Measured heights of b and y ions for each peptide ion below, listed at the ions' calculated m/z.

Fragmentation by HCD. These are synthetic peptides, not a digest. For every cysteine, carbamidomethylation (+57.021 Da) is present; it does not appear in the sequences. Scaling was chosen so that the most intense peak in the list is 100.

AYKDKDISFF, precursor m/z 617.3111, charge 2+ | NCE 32
166.086	97% <y1>
235.108	57% <b2>
313.155	100% <y2>
361.179	5% <b6++>
363.203	3% <b3>
400.187	5% <y3>
417.721	7% <b7++>
461.237	8% <b8++>
478.230	34% <b4>
500.261	27% <y8++>
513.271	2% <y4>
534.772	11% <b9++>
581.793	12% <y9++>
606.325	12% <b5>
721.352	33% <b6>
756.393	13% <y6>
834.436	70% <b7>
871.420	34% <y7>
921.468	45% <b8>
999.515	55% <y8>
1068.536	16% <b9>
1162.578	3% <y9>

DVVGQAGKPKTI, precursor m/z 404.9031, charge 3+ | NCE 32
132.102	21% <y1>
215.103	60% <b2>
233.150	35% <y2>
357.729	8% <y7++>
361.245	7% <y3>
421.758	6% <y8++>
450.269	43% <y9++>
458.297	100% <y4>
499.803	16% <y10++>
541.304	6% <b11++>
586.392	8% <y5>
643.414	57% <y6>
714.451	99% <y7>
899.531	41% <y9>

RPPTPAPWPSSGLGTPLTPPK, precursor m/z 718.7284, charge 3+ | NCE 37
147.113	5% <y1>
171.113	3% <y3++>
244.166	24% <y2>
254.161	2% <b2>
275.161	3% <b5++>
310.679	4% <b6++>
326.705	1% <y6++>
341.218	100% <y3>
359.206	15% <b7++>
377.229	1% <y7++>
442.266	11% <y4>
452.262	12% <b4>
500.772	4% <b9++>
544.288	1% <b10++>
549.314	5% <b5>
555.350	1% <y5>
620.352	64% <b6>
626.351	3% <y13++>
652.403	18% <y6>
717.404	5% <b7>
719.390	7% <y14++>
753.451	3% <y7>
810.472	13% <y8>
903.484	44% <b8>
923.556	2% <y9>
980.578	5% <y10>
1000.536	1% <b9>
1067.609	5% <y11>
1087.568	2% <b10>
1154.642	6% <y12>
1174.600	1% <b11>
1231.622	5% <b12>
1251.694	6% <y13>
1502.775	1% <b15>

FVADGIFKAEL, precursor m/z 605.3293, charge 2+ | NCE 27
132.102	8% <y1>
247.144	61% <b2>
261.145	2% <y2>
318.181	13% <b3>
332.182	1% <y3>
433.208	8% <b4>
460.277	11% <y4>
475.261	1% <b9++>
482.261	1% <y9++>
490.230	3% <b5>
531.795	2% <y10++>
539.782	4% <b10++>
603.314	4% <b6>
607.345	26% <y5>
720.429	4% <y6>
750.382	1% <b7>
777.451	20% <y7>
878.477	1% <b8>
892.477	23% <y8>
949.514	7% <b9>
963.515	100% <y9>
1062.583	5% <y10>
1078.557	10% <b10>

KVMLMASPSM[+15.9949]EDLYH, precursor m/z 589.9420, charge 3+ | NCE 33
156.077	100% <y1>
228.171	2% <b2>
319.140	15% <y2>
337.690	1% <b6++>
359.211	2% <b3>
381.206	1% <b7++>
412.168	1% <y6++>
432.224	5% <y3>
455.684	1% <y7++>
472.295	9% <b4>
504.211	20% <y8++>
547.251	6% <y4>
547.727	2% <y9++>
603.336	9% <b5>
674.373	9% <b6>
676.294	7% <y5>
761.405	9% <b7>
823.329	6% <y6>
910.361	7% <y7>
1007.414	3% <y8>

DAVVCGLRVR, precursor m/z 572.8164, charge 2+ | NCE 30
175.119	22% <y1>
187.071	15% <b2>
274.187	4% <y2>
286.140	28% <b3>
300.701	1% <y5++>
380.716	4% <y6++>
385.208	5% <b4>
430.250	8% <y7++>
479.784	11% <y8++>
515.303	100% <y9++>
600.394	5% <y5>
760.425	12% <y6>
859.493	9% <y7>
871.445	7% <b8>
970.514	9% <b9>

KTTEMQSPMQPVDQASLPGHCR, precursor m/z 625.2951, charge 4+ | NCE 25
175.119	1% <y1>
230.150	1% <b2>
313.645	8% <y5++>
335.150	1% <y2>
360.173	2% <b6++>
370.187	1% <y6++>
403.689	5% <b7++>
413.703	1% <y7++>
446.219	18% <y12+++>
449.222	1% <y8++>
452.216	8% <b8++>
460.240	3% <b4>
488.905	1% <y13+++>
513.251	2% <y9++>
517.736	3% <b9++>
529.230	1% <y4>
564.936	12% <y15+++>
570.764	7% <y10++>
581.765	7% <b10++>
591.281	4% <b5>
593.947	3% <y16+++>
620.299	6% <y11++>
626.283	25% <y5>
630.292	1% <b11++>
636.633	1% <y17+++>
668.825	100% <y12++>
719.339	8% <b6>
732.854	9% <y13++>
739.367	2% <y6>
798.375	3% <y14++>
806.371	20% <b7>
826.399	4% <y7>
846.901	8% <y15++>
890.417	3% <y16++>
897.436	2% <y8>
1025.495	1% <y9>
1034.464	9% <b9>
1140.521	2% <y10>
1162.523	5% <b10>
1162.527	5% <b21++>
1336.643	1% <y12>

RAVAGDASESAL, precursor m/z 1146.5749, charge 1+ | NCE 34
228.146	3% <b2>
327.214	3% <b3>
398.251	2% <b4>
455.272	5% <b5>
570.299	100% <b6>
641.337	3% <b7>
728.369	2% <b8>
857.411	15% <b9>
944.443	3% <b10>
1015.480	5% <b11>

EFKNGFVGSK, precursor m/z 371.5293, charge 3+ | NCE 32
146.087	1% <y3++>
147.113	45% <y1>
195.621	4% <y4++>
234.145	34% <y2>
269.155	1% <y5++>
277.118	1% <b2>
291.166	100% <y3>
390.235	51% <y4>
418.735	2% <y8++>
492.269	1% <y9++>
537.303	4% <y5>
576.278	1% <b5>
594.325	2% <y6>
708.367	4% <y7>
723.346	1% <b6>
836.462	1% <y8>

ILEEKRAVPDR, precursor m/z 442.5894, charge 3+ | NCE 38
175.119	100% <y1>
194.103	1% <y3++>
227.175	5% <b2>
290.146	2% <y2>
357.206	4% <y6++>
385.232	1% <b6++>
387.199	16% <y3>
421.254	31% <y7++>
485.775	12% <y8++>
486.267	8% <y4>
550.296	31% <y9++>
557.304	9% <y5>
576.325	1% <b10++>
606.838	36% <y10++>
613.356	1% <b5>
713.405	2% <y6>

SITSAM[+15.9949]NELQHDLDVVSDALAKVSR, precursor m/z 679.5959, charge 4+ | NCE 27
175.119	1% <y1>
201.123	21% <b2>
262.151	1% <y2>
280.679	1% <y5++>
302.171	7% <b3>
337.221	1% <y6++>
361.219	1% <y3>
372.740	3% <y7++>
389.203	1% <b4>
430.253	1% <y8++>
460.240	1% <b5>
473.769	2% <y9++>
489.314	3% <y4>
523.304	3% <y10++>
542.293	2% <y15+++>
560.352	4% <y5>
572.838	3% <y11++>
584.979	1% <y16+++>
622.674	3% <y17+++>
665.688	1% <y18+++>
673.436	3% <y6>
686.893	1% <y13++>
703.703	5% <y19+++>
744.407	2% <y14++>
744.473	2% <y7>
752.714	10% <y20+++>
776.393	21% <y21+++>
786.354	1% <b14++>
805.404	32% <y22+++>
812.936	4% <y15++>
818.744	4% <b23+++>
839.087	100% <y23+++>
859.500	2% <y8>
876.966	2% <y16++>
933.508	3% <y17++>
946.532	7% <y9>
998.029	1% <y18++>
1045.600	2% <y10>
1055.050	1% <y19++>
1128.568	1% <y20++>
1144.668	1% <y11>
1164.087	1% <y21++>
1259.695	1% <y12>

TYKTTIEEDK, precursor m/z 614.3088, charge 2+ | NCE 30
147.113	13% <y1>
262.140	25% <y2>
265.118	16% <b2>
391.182	10% <y3>
393.213	6% <b3>
482.253	59% <y8++>
494.261	9% <b4>
520.225	16% <y4>
563.785	16% <y9++>
595.309	3% <b5>
633.309	11% <y5>
708.393	4% <b6>
734.357	33% <y6>
835.404	100% <y7>
837.435	4% <b7>
963.499	67% <y8>
966.478	3% <b8>
1081.505	5% <b9>
1126.563	3% <y9>

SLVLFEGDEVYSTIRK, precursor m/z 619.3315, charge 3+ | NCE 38
147.113	69% <y1>
201.123	100% <b2>
300.192	27% <b3>
303.214	7% <y2>
517.346	6% <y4>
560.344	6% <b5>
584.304	10% <y10++>
604.378	25% <y5>
648.825	7% <y11++>
722.359	15% <y12++>
767.441	52% <y6>
866.509	19% <y7>
995.552	14% <y8>
1110.579	10% <y9>
1167.600	32% <y10>
1296.643	15% <y11>
1443.711	8% <y12>

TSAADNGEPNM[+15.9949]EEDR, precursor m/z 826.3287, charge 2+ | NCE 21
260.124	6% <b3>
331.161	8% <b4>
419.188	7% <y3>
446.188	14% <b5>
696.770	8% <y12++>
732.289	12% <y13++>
746.295	31% <b8>
809.309	9% <y6>
906.362	100% <y7>
1035.405	10% <y8>
1092.426	17% <y9>
1206.469	10% <y10>
1321.496	15% <y11>
1392.533	8% <y12>